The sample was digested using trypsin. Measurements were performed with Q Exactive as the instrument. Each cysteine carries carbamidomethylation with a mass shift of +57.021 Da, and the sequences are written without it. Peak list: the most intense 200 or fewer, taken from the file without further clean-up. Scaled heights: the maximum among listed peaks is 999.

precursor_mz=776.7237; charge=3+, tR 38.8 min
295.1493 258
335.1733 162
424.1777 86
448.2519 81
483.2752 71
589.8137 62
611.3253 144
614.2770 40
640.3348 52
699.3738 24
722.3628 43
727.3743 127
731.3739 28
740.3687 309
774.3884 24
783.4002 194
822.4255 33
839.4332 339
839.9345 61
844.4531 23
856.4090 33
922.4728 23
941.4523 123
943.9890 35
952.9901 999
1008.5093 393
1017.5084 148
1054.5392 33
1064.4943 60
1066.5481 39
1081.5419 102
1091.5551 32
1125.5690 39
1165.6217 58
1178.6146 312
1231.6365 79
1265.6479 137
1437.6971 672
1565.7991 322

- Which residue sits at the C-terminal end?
  That is lysine (K).

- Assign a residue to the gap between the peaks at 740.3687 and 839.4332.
  Between the peaks lies a gap of 99.0645, matching valine (V), for which the residue mass is 99.0684.

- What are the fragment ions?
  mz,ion
335.1733,y3 +GMK
448.2519,y4 +I
611.3253,y5 +Y
740.3687,y6 +E
839.4332,y7 +V
1178.6146,y10 +PEL
589.8137,y10^2
1265.6479,y11 +S
1437.6971,y13 +GD
1565.7991,y14 +K
783.4002,y14^2
952.9901,y17^2 +PEI
1017.5084,y18^2 +E
295.1493,b2 +FF
722.3628,y6-H2O
774.3884,y14-H2O^2
943.9890,y17-H2O^2
1008.5093,y18-H2O^2
640.3348,internal PEIKGD

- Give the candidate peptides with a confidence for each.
    FFEPEIKGDSPELVEYIGMK (confidence 0.99)